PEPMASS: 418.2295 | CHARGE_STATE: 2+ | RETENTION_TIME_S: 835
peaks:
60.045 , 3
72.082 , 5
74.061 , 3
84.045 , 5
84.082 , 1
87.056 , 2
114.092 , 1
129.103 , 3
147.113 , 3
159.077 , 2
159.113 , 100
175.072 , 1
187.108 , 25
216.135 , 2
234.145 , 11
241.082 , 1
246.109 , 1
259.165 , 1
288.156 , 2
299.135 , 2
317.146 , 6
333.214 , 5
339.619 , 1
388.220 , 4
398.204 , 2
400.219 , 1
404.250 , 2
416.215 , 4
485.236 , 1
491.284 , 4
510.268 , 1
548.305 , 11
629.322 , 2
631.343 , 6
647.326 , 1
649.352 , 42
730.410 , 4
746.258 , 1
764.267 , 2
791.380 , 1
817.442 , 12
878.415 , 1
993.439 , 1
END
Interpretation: SVTGSAVSK
Conf.: secure, 99%
Other candidates: none in contention
PTMs: none | Calculated mass: 834.4447 Da | Error: -0.3 ppm | Share of listed intensity explained: 83% | Backbone bonds with an ion: 7 of 8 | Protein match: Phosphatidylinositol-binding clathrin assembly protein (PICALM, Q13492) | Protein's organism: Homo sapiens | Residues the ladder does not order: S1-V2
Peak identities:
60.045: a1
72.082: imm. V
74.061: imm. T
84.082: imm. K-NH3
129.103: y1-H2O
147.113: y1
159.077: int TG
159.113: a2
187.108: b2
216.135: y2-H2O
234.145: y2
246.109: int TGS
288.156: b3
317.146: int TGSA
333.214: y3
404.250: y4
485.236: b6-H2O
491.284: y5
548.305: y6
631.343: y7-H2O
649.352: y7
730.410: y8-H2O

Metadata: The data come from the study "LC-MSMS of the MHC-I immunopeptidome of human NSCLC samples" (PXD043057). Species sampled: Homo sapiens. Experimental condition: material: lung tumor tissue; clinical group: non-small cell lung carcinoma; extract: MHC class I immunoprecipitation (W6/32), eluted peptides. Digestion: none; peptides measured without protease treatment. The spectra were recorded on orbitrap.